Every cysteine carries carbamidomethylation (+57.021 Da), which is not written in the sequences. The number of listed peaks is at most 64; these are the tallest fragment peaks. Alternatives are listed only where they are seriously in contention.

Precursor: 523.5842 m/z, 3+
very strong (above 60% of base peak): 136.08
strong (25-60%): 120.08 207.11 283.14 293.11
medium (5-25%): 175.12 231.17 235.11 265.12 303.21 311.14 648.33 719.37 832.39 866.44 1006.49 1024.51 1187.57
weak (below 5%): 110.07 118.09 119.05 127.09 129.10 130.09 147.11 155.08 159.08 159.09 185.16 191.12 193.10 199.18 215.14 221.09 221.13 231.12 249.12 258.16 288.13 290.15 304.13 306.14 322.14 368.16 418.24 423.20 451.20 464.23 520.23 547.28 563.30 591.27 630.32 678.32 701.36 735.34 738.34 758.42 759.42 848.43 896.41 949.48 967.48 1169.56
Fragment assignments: 120.08 -> immonium F, 129.10 -> y(1)-H2O, 130.09 -> y(1)-NH3, 136.08 -> immonium Y, 147.11 -> y(1), 159.08 -> int GT, 193.10 -> int YG-CO, 207.11 -> a(2), 221.09 -> int YG, 221.13 -> int TF-CO, 235.11 -> b(2), 249.12 -> int TF, 283.14 -> int YF-CO, 288.13 -> int GTF-H2O, 303.21 -> y(2), 304.13 -> int YGT-H2O, 306.14 -> int GTF, 311.14 -> int YF, 322.14 -> int YGT, 368.16 -> int FYG, 418.24 -> y(3), 547.28 -> y(4), 630.32 -> y(5)-H2O, 648.33 -> y(5), 701.36 -> y(6)-H2O, 719.37 -> y(6), 848.43 -> y(7)-H2O, 866.44 -> y(7), 949.48 -> y(8)-H2O, 967.48 -> y(8), 1006.49 -> y(9)-H2O, 1024.51 -> y(9), 1169.56 -> y(10)-H2O, 1187.57 -> y(10)
Leading candidate: AYFYGTFATEDRK
Est. probability: 99%
Close rivals: none
Chemical formula: C73H101N17O22; Theoretical neutral mass: 1567.7307 Da; Mass error: +0.0 ppm; Matched intensity: 74%; Bond coverage: 11 of 12; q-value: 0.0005

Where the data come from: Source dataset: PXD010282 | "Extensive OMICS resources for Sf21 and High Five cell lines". The study covers Spodoptera frugiperda and Trichoplusia ni. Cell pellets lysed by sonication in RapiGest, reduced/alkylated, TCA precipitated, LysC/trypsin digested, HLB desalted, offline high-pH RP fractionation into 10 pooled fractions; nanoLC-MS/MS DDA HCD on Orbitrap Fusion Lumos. Recorded for this sample: strain: Sf21; material: cells; extract: tryptic peptides, high pH reversed-phase prefractionated; method: MaxQuant Andromeda peak list, HCD FTMS. Proteins were subjected to digestion with trypsin. Charge deconvolution was applied to those fragments whose charge was readable.